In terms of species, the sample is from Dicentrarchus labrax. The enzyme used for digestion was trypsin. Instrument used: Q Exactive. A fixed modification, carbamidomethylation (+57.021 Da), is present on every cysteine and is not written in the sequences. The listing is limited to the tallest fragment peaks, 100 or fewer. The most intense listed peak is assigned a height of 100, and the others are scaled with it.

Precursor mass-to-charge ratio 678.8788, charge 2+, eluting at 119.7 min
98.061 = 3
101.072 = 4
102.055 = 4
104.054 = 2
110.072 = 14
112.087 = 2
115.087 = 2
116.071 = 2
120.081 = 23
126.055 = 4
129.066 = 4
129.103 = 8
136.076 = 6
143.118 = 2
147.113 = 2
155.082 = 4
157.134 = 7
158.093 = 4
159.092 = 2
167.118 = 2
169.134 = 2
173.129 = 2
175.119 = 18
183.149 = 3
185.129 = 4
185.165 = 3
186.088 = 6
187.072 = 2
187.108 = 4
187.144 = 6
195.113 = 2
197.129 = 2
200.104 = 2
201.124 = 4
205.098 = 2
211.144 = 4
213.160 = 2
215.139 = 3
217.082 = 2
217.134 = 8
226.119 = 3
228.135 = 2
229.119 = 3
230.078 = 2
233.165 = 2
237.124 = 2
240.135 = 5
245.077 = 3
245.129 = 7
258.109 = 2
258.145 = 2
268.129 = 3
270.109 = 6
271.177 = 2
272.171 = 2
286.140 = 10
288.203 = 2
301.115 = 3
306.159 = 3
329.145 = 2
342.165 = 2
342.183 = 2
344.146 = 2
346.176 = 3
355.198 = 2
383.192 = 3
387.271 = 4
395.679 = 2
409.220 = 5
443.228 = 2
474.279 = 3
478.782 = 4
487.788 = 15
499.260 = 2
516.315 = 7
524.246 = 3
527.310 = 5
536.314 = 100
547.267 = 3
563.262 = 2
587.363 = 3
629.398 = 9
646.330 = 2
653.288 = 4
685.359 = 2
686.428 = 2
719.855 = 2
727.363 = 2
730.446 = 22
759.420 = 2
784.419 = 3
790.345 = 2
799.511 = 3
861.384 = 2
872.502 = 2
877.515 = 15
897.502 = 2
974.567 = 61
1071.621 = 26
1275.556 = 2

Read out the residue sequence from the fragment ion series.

From precursor m/z 678.8788 and charge 2+, the neutral mass comes to 1355.743 Da.

The y ions, taken from the C-terminus, build up from water plus a proton (19.018):
y1 175.119: +156.101 = R
y2 288.203: +113.084 = L/I
y3 387.271: +99.068 = V
y4 516.315: +129.044 = E
y5 629.398: +113.083 = L/I
y6 730.446: +101.048 = T
y7 877.515: +147.069 = F
y8 974.567: +97.052 = P
y9 1071.621: +97.054 = P
From the last y ion to the intact peptide (MH+): 285.13 = a gap (could be E + R, or V + W, in either order)

b ions in order from the N-terminus, measured from a proton (1.007):
b ion 286.140: +285.133 = a gap (could be E + R, or V + W, in either order)
b ion 383.192: +97.052 = P

These steps get as far as [285.133 Da]PPFTLEVLR, leaving the gaps open. Mass does not tell L from I, so L stands for either.

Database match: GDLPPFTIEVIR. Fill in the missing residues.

285.133: GDL, 285.132 by calculation
The peptide's calculated mass is 1355.745 Da.

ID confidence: high, 99%
Explained peaks: immonium E 102.055, immonium R-NH3 112.087, immonium F 120.081, y(1)-NH3 158.093, int. PP-CO 167.118, y(1) 175.119, int. LP-CO 183.149, int. VI-CO 185.165, int. TI-CO 187.144, int. PP 195.113, int. TI-H2O 197.129, int. DL-CO 201.124, int. LP 211.144, int. VI 213.160, int. TI 215.139, int. PF-CO 217.134, int. DL 229.119, int. PF 245.129, a(3) 258.145, b(3)-H2O 268.129, y(2)-NH3 271.177, b(3) 286.140, y(2) 288.203, int. PPF 342.183, int. PFT 346.176, a(4) 355.198, b(4) 383.192, y(3) 387.271, int. PPFT 443.228, y(8)-H2O++ 478.782, y(8)++ 487.788, y(4) 516.315, y(9)-H2O++ 527.310, y(9)++ 536.314, y(5) 629.398, int. PPFTIE 685.359, y(6) 730.446, y(7) 877.515, y(8) 974.567, y(9) 1071.621